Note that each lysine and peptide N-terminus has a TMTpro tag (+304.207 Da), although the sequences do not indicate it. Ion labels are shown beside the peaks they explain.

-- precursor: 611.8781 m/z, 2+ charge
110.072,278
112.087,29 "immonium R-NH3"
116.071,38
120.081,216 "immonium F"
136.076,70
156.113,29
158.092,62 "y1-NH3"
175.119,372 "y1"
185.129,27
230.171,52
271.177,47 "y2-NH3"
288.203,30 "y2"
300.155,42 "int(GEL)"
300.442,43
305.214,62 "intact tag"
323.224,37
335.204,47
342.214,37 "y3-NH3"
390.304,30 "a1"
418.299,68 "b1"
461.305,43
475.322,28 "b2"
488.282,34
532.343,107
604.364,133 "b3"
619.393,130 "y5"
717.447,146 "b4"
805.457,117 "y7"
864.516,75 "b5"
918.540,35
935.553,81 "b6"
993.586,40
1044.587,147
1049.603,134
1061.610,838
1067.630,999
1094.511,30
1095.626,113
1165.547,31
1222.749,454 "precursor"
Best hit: IGELFALR, 99%
Elemental formula: C51[13C]7H96N12[15N]2O14
Intensity explained: 41%
Bonds covered: 7 of 7
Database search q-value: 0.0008
Protein match: Required for meiotic nuclear division protein 1 homolog (RMND1, Q9NWS8)
Species: Homo sapiens

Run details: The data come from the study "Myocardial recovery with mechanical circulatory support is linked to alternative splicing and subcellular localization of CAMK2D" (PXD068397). Origin (species): Homo sapiens. Digest: trypsin. The instrument in this experiment was Q Exactive HF-X. Fragment peaks have been charge-reduced to 1+ wherever their charge could be determined.